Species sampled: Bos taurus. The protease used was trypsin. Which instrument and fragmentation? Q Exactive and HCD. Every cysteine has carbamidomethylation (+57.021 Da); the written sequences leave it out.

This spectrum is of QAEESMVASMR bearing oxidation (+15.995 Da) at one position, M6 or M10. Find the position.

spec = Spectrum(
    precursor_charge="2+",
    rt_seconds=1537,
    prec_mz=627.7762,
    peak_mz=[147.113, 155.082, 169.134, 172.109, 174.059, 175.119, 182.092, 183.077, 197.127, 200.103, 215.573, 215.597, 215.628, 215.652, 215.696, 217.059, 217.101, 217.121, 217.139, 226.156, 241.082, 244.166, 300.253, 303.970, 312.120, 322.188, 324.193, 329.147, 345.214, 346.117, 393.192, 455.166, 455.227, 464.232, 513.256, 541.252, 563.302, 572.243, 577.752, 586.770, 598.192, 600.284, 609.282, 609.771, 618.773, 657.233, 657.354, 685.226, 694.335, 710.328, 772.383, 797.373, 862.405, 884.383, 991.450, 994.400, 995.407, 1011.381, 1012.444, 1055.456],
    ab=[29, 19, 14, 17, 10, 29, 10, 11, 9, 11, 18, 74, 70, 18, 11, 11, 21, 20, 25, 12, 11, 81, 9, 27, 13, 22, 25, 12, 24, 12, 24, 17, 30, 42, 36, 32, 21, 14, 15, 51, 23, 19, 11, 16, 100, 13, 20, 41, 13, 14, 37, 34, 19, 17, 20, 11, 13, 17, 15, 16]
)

Ion evidence (y3 at 393.192, y4 at 464.232 and y5 at 563.302) fits M6, not M10. Result: site M6, QAEESM(+15.99)VASMR.

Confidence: 99%
Explained peaks: 175.119 y1, 393.192 y3, 464.232 y4, 563.302 y5, 710.328 y6, 797.373 y7, 1055.456 y9, 200.103 b2, 329.147 b3, 991.450 y9-CH4SO, 182.092 b2-H2O, 183.077 b2-NH3, 312.120 b3-NH3, 172.109 a2, 618.773 prec-H2O 2+